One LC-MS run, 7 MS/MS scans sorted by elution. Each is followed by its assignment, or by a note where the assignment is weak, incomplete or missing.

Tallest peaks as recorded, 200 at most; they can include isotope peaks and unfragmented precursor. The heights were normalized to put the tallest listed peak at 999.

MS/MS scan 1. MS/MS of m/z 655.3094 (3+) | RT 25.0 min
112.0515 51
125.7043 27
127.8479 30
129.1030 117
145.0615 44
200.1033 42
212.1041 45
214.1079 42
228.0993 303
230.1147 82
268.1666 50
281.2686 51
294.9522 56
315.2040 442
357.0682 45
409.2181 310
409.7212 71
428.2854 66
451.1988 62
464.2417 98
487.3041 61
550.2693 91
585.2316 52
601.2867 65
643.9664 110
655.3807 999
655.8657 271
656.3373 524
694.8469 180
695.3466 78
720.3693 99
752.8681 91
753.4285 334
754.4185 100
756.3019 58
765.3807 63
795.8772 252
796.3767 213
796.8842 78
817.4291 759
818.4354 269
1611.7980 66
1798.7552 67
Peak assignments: {"145.0615": "b(2)", "212.1041": "int(TQ-H2O)", "228.0993": "b(3)-H2O", "230.1147": "int(TQ)", "268.1666": "int(PGL)", "409.2181": "y(7)^2", "409.7212": "y(7)^2+i", "451.1988": "y(3)", "464.2417": "y(8)-H2O^2", "550.2693": "y(4)", "694.8469": "y(12)^2", "695.3466": "y(12)^2+i", "720.3693": "y(6)", "753.4285": "y(7)-CH4SO", "795.8772": "y(14)^2", "796.3767": "y(14)^2+i", "796.8842": "y(14)^2+2i", "817.4291": "y(7)", "818.4354": "y(7)+i"}
Sequence: SGTQSDGEEKQPGLVM[+15.9949]ER
Confidence: fairly high
Alternatives: n/a
Organism: Homo sapiens; Order not fixed by the main ion series: S1-G2, T3-Q4, S5-D6, G7-Q11, G13-L14, M16-R18

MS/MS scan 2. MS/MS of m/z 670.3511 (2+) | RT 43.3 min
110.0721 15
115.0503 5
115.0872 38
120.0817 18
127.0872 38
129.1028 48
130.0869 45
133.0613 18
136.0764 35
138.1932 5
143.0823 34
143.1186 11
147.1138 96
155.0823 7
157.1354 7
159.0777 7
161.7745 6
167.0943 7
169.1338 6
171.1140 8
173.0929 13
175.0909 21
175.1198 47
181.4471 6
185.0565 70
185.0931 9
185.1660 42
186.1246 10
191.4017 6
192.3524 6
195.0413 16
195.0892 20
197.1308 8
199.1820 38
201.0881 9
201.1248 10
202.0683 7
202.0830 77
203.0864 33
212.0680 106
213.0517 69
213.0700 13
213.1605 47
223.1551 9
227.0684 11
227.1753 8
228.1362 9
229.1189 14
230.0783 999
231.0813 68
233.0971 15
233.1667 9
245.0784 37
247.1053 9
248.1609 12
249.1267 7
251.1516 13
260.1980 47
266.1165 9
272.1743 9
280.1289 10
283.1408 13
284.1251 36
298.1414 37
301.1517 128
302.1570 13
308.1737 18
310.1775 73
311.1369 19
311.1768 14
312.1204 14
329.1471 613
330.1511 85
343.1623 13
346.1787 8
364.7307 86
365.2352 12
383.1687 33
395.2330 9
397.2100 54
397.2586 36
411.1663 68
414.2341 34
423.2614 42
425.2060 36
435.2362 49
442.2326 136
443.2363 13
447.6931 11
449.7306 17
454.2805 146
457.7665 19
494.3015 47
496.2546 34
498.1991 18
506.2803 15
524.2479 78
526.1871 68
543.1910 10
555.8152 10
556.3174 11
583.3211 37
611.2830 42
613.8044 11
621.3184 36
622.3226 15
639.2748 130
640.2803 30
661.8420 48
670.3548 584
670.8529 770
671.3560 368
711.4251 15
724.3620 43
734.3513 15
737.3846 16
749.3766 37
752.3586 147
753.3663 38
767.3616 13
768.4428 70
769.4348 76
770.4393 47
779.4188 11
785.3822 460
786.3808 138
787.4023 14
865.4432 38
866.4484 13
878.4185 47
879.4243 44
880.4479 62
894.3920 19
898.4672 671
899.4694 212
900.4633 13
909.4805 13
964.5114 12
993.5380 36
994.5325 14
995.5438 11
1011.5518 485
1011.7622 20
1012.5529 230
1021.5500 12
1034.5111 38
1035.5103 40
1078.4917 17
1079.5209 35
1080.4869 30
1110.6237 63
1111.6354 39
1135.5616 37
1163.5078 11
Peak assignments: {"110.0721": "immonium H", "129.1028": "y(1)-H2O", "130.0869": "y(1)-NH3", "147.1138": "y(1)", "167.0943": "int(GH-CO)", "185.1660": "int(VL-CO)", "195.0892": "int(GH)", "199.1820": "int(LL-CO)", "201.1248": "int(LD-CO)", "202.0830": "a(2)", "212.0680": "b(2)-H2O", "213.0517": "b(2)-NH3", "213.0700": "b(2)-H2O+i", "213.1605": "int(VL)", "223.1551": "int(HI-CO)", "227.1753": "int(LL)", "229.1189": "int(LD)", "230.0783": "b(2)", "231.0813": "b(2)+i", "251.1516": "int(HI)", "260.1980": "y(2)", "301.1517": "a(3)", "302.1570": "a(3)+i", "308.1737": "int(GHI)", "311.1369": "b(3)-H2O", "312.1204": "b(3)-NH3", "329.1471": "b(3)", "330.1511": "b(3)+i", "397.2586": "y(3)", "411.1663": "int(SEGH)", "414.2341": "a(4)", "425.2060": "b(4)-NH3", "442.2326": "b(4)", "443.2363": "b(4)+i", "454.2805": "y(4)", "506.2803": "y(9)^2", "555.8152": "y(10)^2", "556.3174": "y(10)^2+i", "583.3211": "y(5)", "661.8420": "prec-NH3^2", "785.3822": "y(7)", "786.3808": "y(7)+i", "880.4479": "y(8)-H2O", "898.4672": "y(8)", "899.4694": "y(8)+i", "993.5380": "y(9)-H2O", "994.5325": "y(9)-H2O+i", "995.5438": "y(9)-H2O+2i", "1011.5518": "y(9)", "1012.5529": "y(9)+i", "1110.6237": "y(10)", "1111.6354": "y(10)+i"}
Sequence: DNVLLDSEGHIK
Confidence: high
Alternatives: n/a
Organism: Homo sapiens; Order not fixed by the main ion series: D1-N2, D6-S7

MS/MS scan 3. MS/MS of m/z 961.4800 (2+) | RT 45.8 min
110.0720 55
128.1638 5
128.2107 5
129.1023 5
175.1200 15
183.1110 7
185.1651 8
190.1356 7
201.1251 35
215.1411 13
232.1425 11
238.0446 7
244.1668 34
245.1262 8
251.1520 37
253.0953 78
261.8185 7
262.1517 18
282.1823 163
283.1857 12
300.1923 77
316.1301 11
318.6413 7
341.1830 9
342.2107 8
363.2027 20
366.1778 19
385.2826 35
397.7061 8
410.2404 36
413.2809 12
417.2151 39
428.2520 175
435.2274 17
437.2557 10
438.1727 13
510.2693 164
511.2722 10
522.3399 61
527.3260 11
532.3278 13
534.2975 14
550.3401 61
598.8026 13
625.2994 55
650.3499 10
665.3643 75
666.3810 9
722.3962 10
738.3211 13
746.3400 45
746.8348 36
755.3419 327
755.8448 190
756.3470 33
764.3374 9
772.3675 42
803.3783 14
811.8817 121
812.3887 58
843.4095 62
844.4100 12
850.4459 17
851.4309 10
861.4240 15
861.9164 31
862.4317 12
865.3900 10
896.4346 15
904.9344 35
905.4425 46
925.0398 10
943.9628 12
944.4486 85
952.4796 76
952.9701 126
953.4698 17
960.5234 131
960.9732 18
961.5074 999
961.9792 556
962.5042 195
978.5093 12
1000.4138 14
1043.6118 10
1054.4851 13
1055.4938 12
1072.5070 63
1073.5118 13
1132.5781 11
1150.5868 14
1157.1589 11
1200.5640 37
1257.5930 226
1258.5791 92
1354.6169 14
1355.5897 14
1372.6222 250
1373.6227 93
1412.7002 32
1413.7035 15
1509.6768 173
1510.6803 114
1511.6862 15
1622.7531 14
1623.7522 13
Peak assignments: {"110.0720": "immonium H", "175.1200": "y(1)", "183.1110": "b(2)-H2O", "201.1251": "b(2)", "245.1262": "y(2)-NH3", "251.1520": "int(IH)", "253.0953": "int(HD)", "262.1517": "y(2)", "282.1823": "b(3)-H2O", "283.1857": "b(3)-H2O+i", "300.1923": "b(3)", "363.2027": "y(3)", "366.1778": "int(IHD)", "385.2826": "a(4)", "413.2809": "b(4)", "417.2151": "b(8)-NH3^2", "437.2557": "int(SVIH)", "438.1727": "int(HDGQ)", "510.2693": "y(4)", "511.2722": "y(4)+i", "522.3399": "a(5)", "532.3278": "b(5)-H2O", "550.3401": "b(5)", "625.2994": "y(5)", "665.3643": "b(6)", "722.3962": "b(7)", "746.3400": "y(13)-H2O^2", "746.8348": "y(13)-H2O^2+i", "755.3419": "y(13)^2", "755.8448": "y(13)^2+i", "756.3470": "y(13)^2+2i", "772.3675": "y(6)", "803.3783": "y(14)-NH3^2", "811.8817": "y(14)^2", "812.3887": "y(14)^2+i", "843.4095": "y(7)", "844.4100": "y(7)+i", "850.4459": "b(8)", "861.4240": "y(15)^2", "896.4346": "y(16)-NH3^2", "904.9344": "y(16)^2", "905.4425": "y(16)^2+i", "944.4486": "y(8)", "952.4796": "prec-H2O^2", "952.9701": "prec-NH3^2", "953.4698": "prec-NH3^2+i", "978.5093": "b(9)", "1054.4851": "y(9)-H2O", "1055.4938": "y(9)-H2O+i", "1072.5070": "y(9)", "1073.5118": "y(9)+i", "1132.5781": "b(11)-H2O", "1150.5868": "b(11)", "1200.5640": "y(10)", "1257.5930": "y(11)", "1354.6169": "y(12)-H2O", "1355.5897": "y(12)-NH3", "1372.6222": "y(12)", "1373.6227": "y(12)+i", "1412.7002": "b(13)", "1413.7035": "b(13)+i", "1509.6768": "y(13)", "1510.6803": "y(13)+i", "1511.6862": "y(13)+2i", "1622.7531": "y(14)", "1623.7522": "y(14)+i"}
Sequence: ISVIHDGQQTAFDFTSR
Confidence: high
Alternatives: n/a
Organism: Homo sapiens; Order not fixed by the main ion series: none

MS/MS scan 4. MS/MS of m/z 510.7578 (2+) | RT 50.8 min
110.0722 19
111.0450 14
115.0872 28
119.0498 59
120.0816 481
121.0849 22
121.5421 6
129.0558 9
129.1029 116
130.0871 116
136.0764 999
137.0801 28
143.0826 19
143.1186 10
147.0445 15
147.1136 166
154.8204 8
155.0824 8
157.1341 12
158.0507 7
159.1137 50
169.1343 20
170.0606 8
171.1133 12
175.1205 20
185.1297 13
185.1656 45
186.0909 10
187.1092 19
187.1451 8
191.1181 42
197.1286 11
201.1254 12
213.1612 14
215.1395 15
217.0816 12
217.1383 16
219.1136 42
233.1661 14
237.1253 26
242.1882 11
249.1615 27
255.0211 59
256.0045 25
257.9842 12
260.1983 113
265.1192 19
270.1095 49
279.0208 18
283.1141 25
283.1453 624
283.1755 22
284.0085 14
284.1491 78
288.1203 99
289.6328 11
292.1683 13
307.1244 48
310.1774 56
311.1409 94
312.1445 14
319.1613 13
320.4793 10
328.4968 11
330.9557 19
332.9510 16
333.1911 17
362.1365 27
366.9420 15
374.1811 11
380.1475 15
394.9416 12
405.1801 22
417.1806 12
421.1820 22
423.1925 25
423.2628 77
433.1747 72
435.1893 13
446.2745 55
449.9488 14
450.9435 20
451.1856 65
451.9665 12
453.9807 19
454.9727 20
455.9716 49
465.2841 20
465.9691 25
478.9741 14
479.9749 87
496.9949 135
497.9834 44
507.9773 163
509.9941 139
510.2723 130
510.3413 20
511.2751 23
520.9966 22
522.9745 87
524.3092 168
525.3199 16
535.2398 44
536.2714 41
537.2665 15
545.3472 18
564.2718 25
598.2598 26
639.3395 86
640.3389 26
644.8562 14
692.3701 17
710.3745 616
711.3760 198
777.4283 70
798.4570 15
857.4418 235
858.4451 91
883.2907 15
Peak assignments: {"120.0816": "immonium F", "121.0849": "immonium F+i", "129.1029": "y(1)-H2O", "130.0871": "y(1)-NH3", "136.0764": "immonium Y", "137.0801": "immonium Y+i", "147.1136": "y(1)", "191.1181": "int(FA-CO)", "217.0816": "int(DT)", "219.1136": "int(FA)", "237.1253": "int(TY-CO)", "242.1882": "y(2)-H2O", "260.1983": "y(2)", "265.1192": "int(TY)", "270.1095": "int(ADT-H2O)", "283.1453": "a(2)", "284.1491": "a(2)+i", "288.1203": "int(ADT)", "311.1409": "b(2)", "312.1445": "b(2)+i", "362.1365": "int(DTY-H2O)", "380.1475": "int(DTY)", "423.2628": "y(3)", "435.1893": "int(FADT)", "451.1856": "int(ADTY)", "524.3092": "y(4)", "598.2598": "b(5)", "639.3395": "y(5)", "640.3389": "y(5)+i", "692.3701": "y(6)-H2O", "710.3745": "y(6)", "711.3760": "y(6)+i", "857.4418": "y(7)", "858.4451": "y(7)+i"}
Sequence: YFADTYLK
Confidence: high
Alternatives: n/a
Organism: Homo sapiens; Order not fixed by the main ion series: none

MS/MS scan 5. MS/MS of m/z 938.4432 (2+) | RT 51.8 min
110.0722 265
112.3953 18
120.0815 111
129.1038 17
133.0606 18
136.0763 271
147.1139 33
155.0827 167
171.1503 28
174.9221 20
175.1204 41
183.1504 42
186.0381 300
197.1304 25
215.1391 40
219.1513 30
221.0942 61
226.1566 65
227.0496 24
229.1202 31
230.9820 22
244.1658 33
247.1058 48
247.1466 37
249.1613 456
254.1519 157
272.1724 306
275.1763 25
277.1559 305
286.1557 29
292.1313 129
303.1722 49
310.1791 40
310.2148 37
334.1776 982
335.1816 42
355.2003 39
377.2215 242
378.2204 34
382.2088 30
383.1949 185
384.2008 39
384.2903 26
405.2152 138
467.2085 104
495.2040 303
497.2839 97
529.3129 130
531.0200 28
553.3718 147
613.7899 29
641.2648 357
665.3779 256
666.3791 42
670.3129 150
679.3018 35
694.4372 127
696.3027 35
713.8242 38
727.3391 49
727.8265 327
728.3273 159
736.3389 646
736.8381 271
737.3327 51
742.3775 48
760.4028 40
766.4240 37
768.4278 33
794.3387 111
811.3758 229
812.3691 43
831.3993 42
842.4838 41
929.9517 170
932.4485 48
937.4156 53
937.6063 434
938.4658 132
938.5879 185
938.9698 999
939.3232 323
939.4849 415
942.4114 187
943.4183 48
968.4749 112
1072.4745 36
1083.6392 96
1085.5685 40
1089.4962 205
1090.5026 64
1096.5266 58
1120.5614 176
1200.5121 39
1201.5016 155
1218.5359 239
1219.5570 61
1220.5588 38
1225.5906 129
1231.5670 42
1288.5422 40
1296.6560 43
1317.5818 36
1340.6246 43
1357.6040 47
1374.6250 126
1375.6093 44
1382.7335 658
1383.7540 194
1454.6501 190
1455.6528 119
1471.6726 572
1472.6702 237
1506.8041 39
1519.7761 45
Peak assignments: {"110.0722": "immonium H", "120.0815": "immonium F", "133.0606": "y(1)", "136.0763": "immonium Y", "155.0827": "int(PG)", "221.0942": "int(YG)", "229.1202": "int(VE)", "247.1058": "y(2)", "249.1613": "a(2)", "254.1519": "int(PGV)", "277.1559": "b(2)", "292.1313": "int(YGA)", "334.1776": "b(3)", "335.1816": "b(3)+i", "377.2215": "a(4)", "383.1949": "int(PGVE)", "384.2008": "int(PGVE)+i", "405.2152": "b(4)", "641.2648": "y(5)", "679.3018": "y(12)-NH3^2", "727.3391": "y(13)-H2O^2", "727.8265": "y(13)-NH3^2", "728.3273": "y(13)-NH3^2+i", "736.3389": "y(13)^2", "736.8381": "y(13)^2+i", "794.3387": "y(7)-NH3", "811.3758": "y(7)", "942.4114": "y(8)", "943.4183": "y(8)+i", "1072.4745": "y(9)-NH3", "1089.4962": "y(9)", "1090.5026": "y(9)+i", "1200.5121": "y(10)-H2O", "1201.5016": "y(10)-NH3", "1218.5359": "y(10)", "1317.5818": "y(11)", "1357.6040": "y(12)-NH3", "1374.6250": "y(12)", "1454.6501": "y(13)-NH3", "1455.6528": "y(13)-NH3+i", "1471.6726": "y(13)", "1472.6702": "y(13)+i"}
Sequence: LYGAPGVEFMGLHQENN
Confidence: high
Alternatives: n/a
Organism: Homo sapiens; Order not fixed by the main ion series: L1-Y2, G11-L12, H13-E15

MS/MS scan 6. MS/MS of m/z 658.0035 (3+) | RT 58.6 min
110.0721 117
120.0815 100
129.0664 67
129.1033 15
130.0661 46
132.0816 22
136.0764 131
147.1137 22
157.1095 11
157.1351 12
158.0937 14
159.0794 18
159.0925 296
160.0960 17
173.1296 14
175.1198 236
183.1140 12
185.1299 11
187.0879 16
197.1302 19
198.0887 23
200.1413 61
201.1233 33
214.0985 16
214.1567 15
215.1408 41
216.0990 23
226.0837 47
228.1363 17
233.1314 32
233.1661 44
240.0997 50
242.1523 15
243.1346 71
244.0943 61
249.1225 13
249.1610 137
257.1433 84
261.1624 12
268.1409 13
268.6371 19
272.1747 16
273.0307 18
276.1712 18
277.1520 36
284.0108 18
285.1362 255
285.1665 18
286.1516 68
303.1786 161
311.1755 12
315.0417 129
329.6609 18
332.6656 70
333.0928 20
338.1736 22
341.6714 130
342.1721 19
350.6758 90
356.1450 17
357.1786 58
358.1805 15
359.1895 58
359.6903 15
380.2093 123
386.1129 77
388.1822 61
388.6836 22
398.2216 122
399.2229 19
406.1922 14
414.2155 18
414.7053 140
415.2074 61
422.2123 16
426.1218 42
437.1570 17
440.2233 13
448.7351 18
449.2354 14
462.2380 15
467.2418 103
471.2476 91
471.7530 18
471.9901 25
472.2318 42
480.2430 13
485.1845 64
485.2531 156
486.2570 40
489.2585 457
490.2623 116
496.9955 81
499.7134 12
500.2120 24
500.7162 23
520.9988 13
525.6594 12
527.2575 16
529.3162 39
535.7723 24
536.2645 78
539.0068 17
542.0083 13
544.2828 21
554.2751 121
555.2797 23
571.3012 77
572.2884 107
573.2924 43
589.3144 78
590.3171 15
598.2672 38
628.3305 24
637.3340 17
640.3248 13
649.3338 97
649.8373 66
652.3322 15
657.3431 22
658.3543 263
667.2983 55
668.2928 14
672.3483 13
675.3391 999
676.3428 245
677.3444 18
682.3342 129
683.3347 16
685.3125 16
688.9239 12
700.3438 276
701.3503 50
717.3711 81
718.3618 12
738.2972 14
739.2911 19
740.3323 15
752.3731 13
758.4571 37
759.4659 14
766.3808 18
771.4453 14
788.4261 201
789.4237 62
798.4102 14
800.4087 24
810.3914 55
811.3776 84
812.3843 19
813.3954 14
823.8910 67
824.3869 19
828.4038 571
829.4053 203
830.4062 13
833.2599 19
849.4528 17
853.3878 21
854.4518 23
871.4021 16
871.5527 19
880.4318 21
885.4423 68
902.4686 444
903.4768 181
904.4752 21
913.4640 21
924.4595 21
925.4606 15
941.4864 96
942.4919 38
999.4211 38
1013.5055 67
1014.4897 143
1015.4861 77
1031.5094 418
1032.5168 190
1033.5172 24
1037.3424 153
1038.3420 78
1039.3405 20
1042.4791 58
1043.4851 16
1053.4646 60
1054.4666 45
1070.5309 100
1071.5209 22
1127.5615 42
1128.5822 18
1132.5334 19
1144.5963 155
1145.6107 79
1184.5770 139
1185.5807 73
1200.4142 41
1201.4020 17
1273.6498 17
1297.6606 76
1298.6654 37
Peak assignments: {"110.0721": "immonium H", "120.0815": "immonium F", "157.1095": "y(1)-H2O", "158.0937": "y(1)-NH3", "159.0925": "immonium W", "160.0960": "immonium W+i", "173.1296": "int(LS-CO)", "175.1198": "y(1)", "183.1140": "int(LS-H2O)", "198.0887": "int(SQ-H2O)", "200.1413": "int(NI-CO)", "201.1233": "int(LS)", "214.1567": "int(QL-CO)", "215.1408": "int(LE-CO)", "216.0990": "int(SQ)", "226.0837": "int(EN-H2O)", "228.1363": "int(NI)", "233.1661": "int(FL-CO)", "242.1523": "int(QL)", "243.1346": "int(LE)", "244.0943": "int(EN)", "257.1433": "a(2)", "261.1624": "int(FL)", "285.1362": "b(2)", "285.1665": "y(2)-H2O", "286.1516": "y(2)-NH3", "303.1786": "y(2)", "329.6609": "y(4)-NH3^2", "338.1736": "y(4)^2", "341.6714": "b(6)-H2O^2", "342.1721": "b(6)-H2O^2+i", "350.6758": "b(6)^2", "357.1786": "int(LEN)", "358.1805": "int(LEN)+i", "380.2093": "b(3)-H2O", "398.2216": "b(3)", "399.2229": "b(3)+i", "406.1922": "b(7)-NH3^2", "414.2155": "int(NIW)", "414.7053": "b(7)^2", "415.2074": "b(7)^2+i", "462.2380": "b(8)-H2O^2", "467.2418": "b(4)-H2O", "471.2476": "b(8)^2", "471.7530": "b(8)^2+i", "472.2318": "y(3)-NH3", "485.2531": "b(4)", "486.2570": "b(4)+i", "489.2585": "y(3)", "490.2623": "y(3)+i", "527.2575": "b(9)-NH3^2", "535.7723": "b(9)^2", "554.2751": "b(5)-H2O", "555.2797": "b(5)-H2O+i", "572.2884": "b(5)", "573.2924": "b(5)+i", "640.3248": "b(11)-H2O^2", "649.3338": "b(11)^2", "649.8373": "b(11)^2+i", "652.3322": "prec-NH3^3", "672.3483": "a(6)", "675.3391": "y(4)", "676.3428": "y(4)+i", "677.3444": "y(4)+2i", "682.3342": "b(6)-H2O", "683.3347": "b(6)-H2O+i", "700.3438": "b(6)", "701.3503": "b(6)+i", "788.4261": "y(5)", "789.4237": "y(5)+i", "800.4087": "a(7)", "810.3914": "b(7)-H2O", "811.3776": "b(7)-NH3", "812.3843": "b(7)-NH3+i", "828.4038": "b(7)", "829.4053": "b(7)+i", "830.4062": "b(7)+2i", "885.4423": "y(6)-NH3", "902.4686": "y(6)", "903.4768": "y(6)+i", "904.4752": "y(6)+2i", "924.4595": "b(8)-NH3", "925.4606": "b(8)-NH3+i", "941.4864": "b(8)", "942.4919": "b(8)+i", "1013.5055": "y(7)-H2O", "1014.4897": "y(7)-NH3", "1015.4861": "y(7)-NH3+i", "1031.5094": "y(7)", "1032.5168": "y(7)+i", "1033.5172": "y(7)+2i", "1070.5309": "b(9)", "1127.5615": "y(8)-NH3", "1144.5963": "y(8)", "1184.5770": "b(10)", "1185.5807": "b(10)+i", "1297.6606": "b(11)", "1298.6654": "b(11)+i"}
Sequence: HFLSSQQLENIWWQR
Confidence: high
Alternatives: n/a
Organism: Homo sapiens; Order not fixed by the main ion series: H1-F2

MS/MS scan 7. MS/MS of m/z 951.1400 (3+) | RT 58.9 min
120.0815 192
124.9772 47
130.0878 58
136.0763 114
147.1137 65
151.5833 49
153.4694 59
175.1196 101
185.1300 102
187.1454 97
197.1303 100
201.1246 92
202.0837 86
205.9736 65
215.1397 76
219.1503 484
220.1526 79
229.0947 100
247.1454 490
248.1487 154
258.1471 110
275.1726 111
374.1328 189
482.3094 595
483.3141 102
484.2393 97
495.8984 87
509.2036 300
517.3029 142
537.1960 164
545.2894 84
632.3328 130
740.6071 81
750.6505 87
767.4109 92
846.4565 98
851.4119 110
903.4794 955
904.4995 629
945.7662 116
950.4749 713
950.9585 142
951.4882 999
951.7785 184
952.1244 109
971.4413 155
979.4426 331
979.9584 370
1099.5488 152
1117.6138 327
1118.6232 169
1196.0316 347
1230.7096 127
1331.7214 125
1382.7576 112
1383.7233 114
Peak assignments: {"130.0878": "y(1)-NH3", "136.0763": "immonium Y", "147.1137": "y(1)", "202.0837": "b(2)", "258.1471": "y(2)-NH3", "275.1726": "y(2)", "374.1328": "b(4)", "484.2393": "int(PDSLA)", "509.2036": "a(5)", "517.3029": "y(4)", "537.1960": "b(5)", "632.3328": "y(5)", "767.4109": "y(14)^2", "846.4565": "y(7)", "903.4794": "y(8)", "1117.6138": "y(10)", "1118.6232": "y(10)+i", "1230.7096": "y(11)"}
Sequence: NSDGYPDSLALANN[+0.9840]STLTIGTIDEIQK
Confidence: low
Alternatives: NSDGYPDSLALAN[+0.9840]NSTLTIGTIDEIQK - low; NSDGYPDSLALANNSTLTIGTIDEIQK with an M+1 precursor - very low
Organism: Homo sapiens

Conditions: In terms of species, the sample is from Homo sapiens. Fragmentation mode: HCD.